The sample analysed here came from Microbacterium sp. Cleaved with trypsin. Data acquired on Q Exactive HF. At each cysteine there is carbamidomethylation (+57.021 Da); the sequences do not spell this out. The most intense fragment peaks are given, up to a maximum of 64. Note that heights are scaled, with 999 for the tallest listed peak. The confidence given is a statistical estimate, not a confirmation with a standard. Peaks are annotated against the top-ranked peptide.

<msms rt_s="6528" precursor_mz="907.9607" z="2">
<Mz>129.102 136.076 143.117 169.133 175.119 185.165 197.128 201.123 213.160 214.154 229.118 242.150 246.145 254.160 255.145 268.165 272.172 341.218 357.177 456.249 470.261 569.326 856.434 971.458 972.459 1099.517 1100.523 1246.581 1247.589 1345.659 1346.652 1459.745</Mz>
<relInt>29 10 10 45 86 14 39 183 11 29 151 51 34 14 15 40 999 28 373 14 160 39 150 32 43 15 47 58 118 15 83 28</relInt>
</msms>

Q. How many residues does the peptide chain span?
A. Its length is 16 residues.

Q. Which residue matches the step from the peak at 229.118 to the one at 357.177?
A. The distance between the peaks is 128.059, which fits the residue mass of glutamine (Q), 128.059.

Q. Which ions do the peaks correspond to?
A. {"175.119": "y1+ +R", "272.172": "y2+ +P", "856.434": "y8+", "971.458": "y9+ +D", "1099.517": "y10+ +Q", "1246.581": "y11+ +F", "1345.659": "y12+ +V", "229.118": "b2+ +DI", "357.177": "b3+ +Q", "470.261": "b4+ +I", "569.326": "b5+ +V", "254.160": "y2-H2O+", "255.145": "y2-NH3+", "201.123": "a2+", "185.165": "int IV-CO", "213.160": "int IV", "214.154": "int IQ-CO", "242.150": "int IQ", "341.218": "int QIV"}

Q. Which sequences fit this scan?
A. DIQIVFQDPMGALDPR (prob. 0.99)

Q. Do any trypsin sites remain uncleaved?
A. Zero missed sites.

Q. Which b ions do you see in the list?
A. b2, b3, b4 and b5.

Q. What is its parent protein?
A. ABC transporter ATP-binding protein (NMQ05_07825, A0ACD4BAC0, Microbacterium maritypicum), residues 450 to 465; number of other genes with the same peptide: 2.

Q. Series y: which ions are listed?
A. y1, y2, y8, y9, y10, y11 and y12.